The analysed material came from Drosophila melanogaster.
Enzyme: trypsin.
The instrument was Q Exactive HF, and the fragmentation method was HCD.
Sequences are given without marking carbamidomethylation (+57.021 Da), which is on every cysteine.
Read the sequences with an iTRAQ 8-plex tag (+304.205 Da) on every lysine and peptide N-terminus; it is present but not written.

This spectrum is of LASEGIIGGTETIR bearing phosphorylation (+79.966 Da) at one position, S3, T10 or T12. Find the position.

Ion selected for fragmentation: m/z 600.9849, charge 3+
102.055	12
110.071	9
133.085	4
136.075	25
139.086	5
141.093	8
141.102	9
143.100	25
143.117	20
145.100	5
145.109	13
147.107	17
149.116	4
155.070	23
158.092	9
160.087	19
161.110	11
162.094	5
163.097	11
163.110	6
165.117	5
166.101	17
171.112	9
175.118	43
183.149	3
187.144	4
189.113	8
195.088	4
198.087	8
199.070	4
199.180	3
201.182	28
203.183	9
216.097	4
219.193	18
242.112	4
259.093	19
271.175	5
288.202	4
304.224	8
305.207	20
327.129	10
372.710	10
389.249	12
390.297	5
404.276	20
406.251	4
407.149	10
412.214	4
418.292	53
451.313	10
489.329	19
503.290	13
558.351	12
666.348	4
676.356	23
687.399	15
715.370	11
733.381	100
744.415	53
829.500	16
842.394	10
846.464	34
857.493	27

y6 at 676.356, y7 at 733.381 and y8 at 846.464 can be explained by S3 but not by T10. Modification at S3 explains y6 at 676.356, y7 at 733.381 and y8 at 846.464; modification at T12 does not. S3 bears the modification, and the peptide is LAS(ph)EGIIGGTETIR.

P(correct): 99%
Peaks accounted for:
  733.38 y7
  418.29 b1
  744.42 b5-H3PO4
  175.12 y1
  846.46 y8
  857.49 b6-H3PO4
  676.36 y6
  143.12 internal-GI-CO
  489.33 b2
  687.40 b4-H3PO4
  558.35 b3-H3PO4
  102.06 E immonium
  389.25 y3
  715.37 y7-H2O
  842.39 b5
  158.09 y1-NH3
  171.11 internal-GI
  198.09 internal-GGT-H2O
  271.18 y2-NH3
  390.30 a1
  288.20 y2
  216.10 internal-GGT